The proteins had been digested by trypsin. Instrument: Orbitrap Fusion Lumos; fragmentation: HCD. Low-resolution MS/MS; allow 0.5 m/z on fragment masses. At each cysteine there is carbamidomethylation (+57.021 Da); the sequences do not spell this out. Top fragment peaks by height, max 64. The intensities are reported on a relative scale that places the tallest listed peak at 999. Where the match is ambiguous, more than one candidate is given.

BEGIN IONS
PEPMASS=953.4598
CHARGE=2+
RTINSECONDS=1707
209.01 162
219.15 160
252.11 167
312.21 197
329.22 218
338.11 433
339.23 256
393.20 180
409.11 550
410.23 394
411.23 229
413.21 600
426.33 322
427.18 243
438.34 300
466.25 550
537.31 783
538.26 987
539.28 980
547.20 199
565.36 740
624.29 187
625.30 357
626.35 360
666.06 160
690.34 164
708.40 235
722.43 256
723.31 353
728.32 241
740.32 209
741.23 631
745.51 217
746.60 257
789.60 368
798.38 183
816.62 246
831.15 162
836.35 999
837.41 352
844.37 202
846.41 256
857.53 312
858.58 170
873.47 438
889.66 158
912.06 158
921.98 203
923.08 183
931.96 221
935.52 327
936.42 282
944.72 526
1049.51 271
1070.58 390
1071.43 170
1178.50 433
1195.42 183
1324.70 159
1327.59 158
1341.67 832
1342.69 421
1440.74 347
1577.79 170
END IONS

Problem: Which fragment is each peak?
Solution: 413.21 y3 | 836.35 y6 | 935.52 y7 | 1049.51 y8 | 1178.50 y9 | 1341.67 y10 | 1440.74 y11 | 1577.79 y12 | 789.60 y12 2+ | 846.41 y13 2+ | 329.22 b3 | 466.25 b4 | 565.36 b5 | 728.32 b6 | 857.53 b7 | 1070.58 b9 | 666.06 b11 2+ | 722.43 y5-NH3 | 1324.70 y10-NH3 | 312.21 b3-NH3 | 547.20 b5-H2O | 438.34 a4 | 537.31 a5 | 944.72 parent-H2O 2+ | 837.41 y6 iso1 | 858.58 b7 iso1 | 1071.43 b9 iso1 | 1342.69 y10 iso1

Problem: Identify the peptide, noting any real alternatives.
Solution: TLNHVYENVPYYHEK (99%)

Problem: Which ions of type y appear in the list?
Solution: y3, y6, y7, y8, y9, y10, y11, y12 and y13.